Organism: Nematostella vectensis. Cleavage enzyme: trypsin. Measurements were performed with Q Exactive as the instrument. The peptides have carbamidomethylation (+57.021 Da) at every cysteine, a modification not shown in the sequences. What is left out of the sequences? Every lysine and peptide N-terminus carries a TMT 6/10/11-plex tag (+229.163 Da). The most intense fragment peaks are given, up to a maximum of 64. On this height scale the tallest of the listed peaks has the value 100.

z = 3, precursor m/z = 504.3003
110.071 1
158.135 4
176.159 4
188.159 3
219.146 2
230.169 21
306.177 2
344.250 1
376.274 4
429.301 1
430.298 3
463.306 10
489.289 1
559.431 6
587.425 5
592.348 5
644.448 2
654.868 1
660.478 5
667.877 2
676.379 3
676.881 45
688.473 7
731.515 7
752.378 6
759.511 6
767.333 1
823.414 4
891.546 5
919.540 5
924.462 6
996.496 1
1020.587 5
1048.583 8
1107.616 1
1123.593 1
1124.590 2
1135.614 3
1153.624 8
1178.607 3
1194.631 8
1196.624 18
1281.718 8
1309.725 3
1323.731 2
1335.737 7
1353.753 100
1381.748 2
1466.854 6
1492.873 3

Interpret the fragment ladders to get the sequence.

Precursor neutral mass is 1509.879 Da (m/z 504.3003, charge state 3+).

y ions in order from the C-terminus, measured from water plus a proton (19.018):
y1 376.274: +357.256 = K(+229.16)
y2 463.306: +87.032 = S
y3 592.348: +129.042 = E
y4 752.378: +160.030 = C(+57.02)
y5 823.414: +71.036 = A
y6 924.462: +101.048 = T
Gap from the last y ion to MH+: 586.42 = K(+229.16) with the terminal +229.16

b ladder as read from the N-terminus, with a proton (1.007) as the base:
b1 587.425: +586.418 = K(+229.16) with the terminal +229.16
b2 688.473: +101.048 = T
b3 759.511: +71.038 = A
b4 919.540: +160.029 = C(+57.02)
b5 1048.583: +129.043 = E
b6 1135.614: +87.031 = S
What remains between the final b ion and the whole peptide (MH+, less water)? 357.26 = K(+229.16)

The spectrum is assigned to KTACESK, calculated mass 1509.879 Da.

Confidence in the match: secure, 99%
Peak identities:
- y1, 376.274
- y2, 463.306
- y3, 592.348
- y4, 752.378
- y5, 823.414
- y6, 924.462
- b1, 587.425
- b2, 688.473
- b3, 759.511
- b4, 919.540
- b5, 1048.583
- b6, 1135.614
- a1, 559.431
- a2, 660.478
- a3, 731.515
- a4, 891.546
- a5, 1020.587
- a6, 1107.616
- whole tag, 230.169